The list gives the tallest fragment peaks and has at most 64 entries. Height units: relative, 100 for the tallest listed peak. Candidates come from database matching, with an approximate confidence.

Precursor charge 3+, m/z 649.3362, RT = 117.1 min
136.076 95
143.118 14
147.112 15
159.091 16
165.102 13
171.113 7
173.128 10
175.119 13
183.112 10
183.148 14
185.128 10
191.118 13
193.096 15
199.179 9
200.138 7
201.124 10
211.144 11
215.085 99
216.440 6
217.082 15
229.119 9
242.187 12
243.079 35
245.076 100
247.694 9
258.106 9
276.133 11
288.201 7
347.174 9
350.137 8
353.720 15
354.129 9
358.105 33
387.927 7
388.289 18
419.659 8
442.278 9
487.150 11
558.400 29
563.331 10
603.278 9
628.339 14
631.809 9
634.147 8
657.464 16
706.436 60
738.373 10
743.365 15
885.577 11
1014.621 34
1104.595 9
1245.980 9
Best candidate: C[+39.9949]VDEVAFQEEVVAVLKK
Confidence: medium, 75%
Next best: nothing close
Annotation: a2+ = 215.09, b2+ = 243.08, y9+ = 1014.62, b3+ = 358.11, y5+ = 558.40, y3+ = 388.29, y6+ = 657.46, y1+ = 147.11, y8+ = 885.58, b4+ = 487.15, y10-NH3++ = 563.33

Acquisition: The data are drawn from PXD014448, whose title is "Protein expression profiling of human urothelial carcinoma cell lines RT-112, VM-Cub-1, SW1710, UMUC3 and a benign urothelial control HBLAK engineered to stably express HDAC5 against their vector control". The specimen is from Homo sapiens. Cells lysed in urea/thiourea/CHAPS buffer, proteins stacked in acrylamide gel, in-gel trypsin digestion; label-free LC-MS on Ultimate 3000 RSLC with 2 h gradient and Q Exactive Plus, data-dependent top10; MaxQuant LFQ. Experimental condition: strain: HBLAK; material: cultured cells; genotype: empty vector control; health: benign urothelial; medium: CnT-Prime epithelial culture medium. Proteins were digested with trypsin. Acquired with HCD fragmentation.